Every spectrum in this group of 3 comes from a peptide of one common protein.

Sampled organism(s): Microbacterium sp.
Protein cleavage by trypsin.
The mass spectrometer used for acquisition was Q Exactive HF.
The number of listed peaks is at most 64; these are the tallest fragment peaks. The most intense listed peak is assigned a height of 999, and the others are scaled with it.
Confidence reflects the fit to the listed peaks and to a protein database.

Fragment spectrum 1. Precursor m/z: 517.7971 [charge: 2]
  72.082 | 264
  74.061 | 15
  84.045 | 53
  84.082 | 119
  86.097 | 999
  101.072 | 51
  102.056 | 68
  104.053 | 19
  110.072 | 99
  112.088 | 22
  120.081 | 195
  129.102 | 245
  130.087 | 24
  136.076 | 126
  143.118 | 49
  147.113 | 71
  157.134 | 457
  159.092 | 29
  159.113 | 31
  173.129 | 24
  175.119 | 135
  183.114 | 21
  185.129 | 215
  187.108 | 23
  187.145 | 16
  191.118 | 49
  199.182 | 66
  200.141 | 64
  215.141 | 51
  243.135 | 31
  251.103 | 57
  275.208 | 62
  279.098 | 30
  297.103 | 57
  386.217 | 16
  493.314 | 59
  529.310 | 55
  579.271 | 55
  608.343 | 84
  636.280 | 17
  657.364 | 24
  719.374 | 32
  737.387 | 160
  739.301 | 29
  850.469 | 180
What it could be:
#1 ALIEDFAKK (very strong, 99%)
Fragment matches: 86.10 (immonium L/I) | 157.13 (a2) | 129.10 (y1-H2O) | 185.13 (b2) | 120.08 (immonium F) | 850.47 (y7) | 737.39 (y6) | 84.08 (immonium K-NH3) | 608.34 (y5) | 147.11 (y1) | 102.06 (immonium E) | 200.14 (internal AK) | 275.21 (y2) | 493.31 (y4) | 84.05 (immonium E-H2O) | 215.14 (internal IE-CO) | 719.37 (y6-H2O) | 243.14 (internal IE) | 130.09 (y1-NH3)

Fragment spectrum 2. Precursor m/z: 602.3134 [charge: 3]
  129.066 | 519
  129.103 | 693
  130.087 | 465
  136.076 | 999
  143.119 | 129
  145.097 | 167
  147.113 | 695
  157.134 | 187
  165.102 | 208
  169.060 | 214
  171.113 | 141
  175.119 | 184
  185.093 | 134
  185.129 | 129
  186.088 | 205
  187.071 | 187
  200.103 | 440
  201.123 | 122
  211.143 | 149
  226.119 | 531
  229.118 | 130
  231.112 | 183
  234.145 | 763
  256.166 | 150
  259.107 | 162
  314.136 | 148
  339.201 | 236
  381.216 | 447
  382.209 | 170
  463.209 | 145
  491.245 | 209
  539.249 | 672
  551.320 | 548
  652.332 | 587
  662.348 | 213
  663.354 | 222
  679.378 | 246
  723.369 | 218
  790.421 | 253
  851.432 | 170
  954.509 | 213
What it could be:
#1 SPEPQLAQFQQGLFSK (very strong, 99%)
Fragment matches: 234.15 (y2) | 147.11 (y1) | 129.10 (y1-H2O) | 539.25 (b5) | 652.33 (b6) | 551.32 (y5) | 226.12 (internal PQ) | 130.09 (y1-NH3) | 381.22 (y3) | 200.10 (internal AQ) | 790.42 (y7-NH3) | 679.38 (y6) | 339.20 (internal PQL) | 723.37 (b7) | 662.35 (y6-NH3) | 954.51 (y8) | 186.09 (internal QG) | 157.13 (internal LA-CO) | 851.43 (b8) | 314.14 (b3) | 171.11 (internal GL) | 185.09 (b2) | 143.12 (internal GL-CO) | 185.13 (internal LA)

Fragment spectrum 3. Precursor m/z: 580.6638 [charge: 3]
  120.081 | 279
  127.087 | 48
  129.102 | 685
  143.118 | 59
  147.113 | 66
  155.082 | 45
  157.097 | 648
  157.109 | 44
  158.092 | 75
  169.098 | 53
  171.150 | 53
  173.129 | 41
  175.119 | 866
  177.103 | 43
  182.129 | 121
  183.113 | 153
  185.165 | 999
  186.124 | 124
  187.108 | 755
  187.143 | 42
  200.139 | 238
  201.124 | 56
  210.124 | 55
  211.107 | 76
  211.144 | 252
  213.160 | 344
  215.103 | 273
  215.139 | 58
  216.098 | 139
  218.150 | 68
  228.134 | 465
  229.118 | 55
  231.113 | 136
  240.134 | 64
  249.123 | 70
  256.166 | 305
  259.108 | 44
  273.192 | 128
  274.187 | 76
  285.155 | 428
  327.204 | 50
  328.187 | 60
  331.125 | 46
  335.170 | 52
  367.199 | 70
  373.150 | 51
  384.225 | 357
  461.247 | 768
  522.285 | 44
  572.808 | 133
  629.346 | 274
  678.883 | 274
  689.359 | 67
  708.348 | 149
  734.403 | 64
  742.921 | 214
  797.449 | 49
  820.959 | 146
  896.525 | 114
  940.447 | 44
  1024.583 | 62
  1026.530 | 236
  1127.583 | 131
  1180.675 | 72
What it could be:
#1 VGVQVLTPTRLDSAQR (very strong, 99%)
Fragment matches: 185.17 (internal VL-CO) | 175.12 (y1) | 461.25 (y4) | 129.10 (a2) | 157.10 (b2) | 228.13 (internal VQ) | 285.16 (internal GVQ) | 384.23 (b4) | 213.16 (internal VL) | 256.17 (b3) | 629.35 (y11++) | 678.88 (y12++) | 200.14 (internal VQ-CO) | 1026.53 (y9-NH3) | 820.96 (y15++) | 572.81 (y10++) | 1127.58 (y10-NH3) | 158.09 (y1-NH3) | 367.20 (b4-NH3) | 689.36 (y6) | 734.40 (y13-NH3++) | 215.14 (internal LT) | 201.12 (internal LD-CO) | 229.12 (internal LD) | 327.20 (internal VQV) | 522.29 (y9++) | 157.11 (y1-H2O) | 187.14 (internal LT-CO)

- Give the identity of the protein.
  Molecular chaperone DnaJ (dnaJ, A0ACD4BAN5, Microbacterium maritypicum).

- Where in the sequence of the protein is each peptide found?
  VGVQVLTPTRLDSAQR (321-336), ALIEDFAKK (337-345), SPEPQLAQFQQGLFSK (348-363).

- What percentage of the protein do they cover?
  Coverage: 41 of 371 residues, 11%.